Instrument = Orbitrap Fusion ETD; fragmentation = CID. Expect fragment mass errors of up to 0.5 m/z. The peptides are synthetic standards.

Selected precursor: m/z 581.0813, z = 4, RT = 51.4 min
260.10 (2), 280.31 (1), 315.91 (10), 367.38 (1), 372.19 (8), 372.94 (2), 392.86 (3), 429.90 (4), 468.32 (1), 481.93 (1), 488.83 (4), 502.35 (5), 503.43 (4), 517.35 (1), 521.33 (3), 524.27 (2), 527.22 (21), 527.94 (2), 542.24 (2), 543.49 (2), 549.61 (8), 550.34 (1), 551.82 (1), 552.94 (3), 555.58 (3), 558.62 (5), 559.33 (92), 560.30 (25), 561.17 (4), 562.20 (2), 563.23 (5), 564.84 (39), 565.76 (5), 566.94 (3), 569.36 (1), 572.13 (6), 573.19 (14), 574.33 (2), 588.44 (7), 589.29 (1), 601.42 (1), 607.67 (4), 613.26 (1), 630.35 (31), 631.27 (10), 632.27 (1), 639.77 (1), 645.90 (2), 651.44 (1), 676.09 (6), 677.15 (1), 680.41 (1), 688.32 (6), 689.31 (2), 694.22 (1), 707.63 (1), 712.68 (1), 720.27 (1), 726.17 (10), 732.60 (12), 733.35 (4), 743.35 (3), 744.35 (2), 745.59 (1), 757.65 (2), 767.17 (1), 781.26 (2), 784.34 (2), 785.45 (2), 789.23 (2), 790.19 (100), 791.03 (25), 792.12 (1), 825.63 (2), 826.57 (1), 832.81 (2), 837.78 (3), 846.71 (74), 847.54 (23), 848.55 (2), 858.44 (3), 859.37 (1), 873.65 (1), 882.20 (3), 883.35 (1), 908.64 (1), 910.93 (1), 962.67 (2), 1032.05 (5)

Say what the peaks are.
502.35 = y4; 559.33 = y5 +G; 630.35 = y6 +A; 315.91 = y6++; 743.35 = y7 +L; 858.44 = y8 +D; 429.90 = y8++; 784.34 = b6; 392.86 = b6++; 676.09 = b11++; 732.60 = b12++ +L; 790.19 = b13++ +D; 846.71 = b14++ +L; 564.84 = b14+++; 882.20 = b15++ +A; 726.17 = b19+++ or y7-NH3; 560.30 = y5 M+1; 631.27 = y6 M+1; 744.35 = y7 M+1; 859.37 = y8 M+1

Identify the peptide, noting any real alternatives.
WSLHFLPKLEVLDLAGNQLK - 99%

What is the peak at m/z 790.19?
The peak at m/z 790.19 comes from b13++, that is, the first 13 residues (WSLHFLPKLEVLD), charge 2+.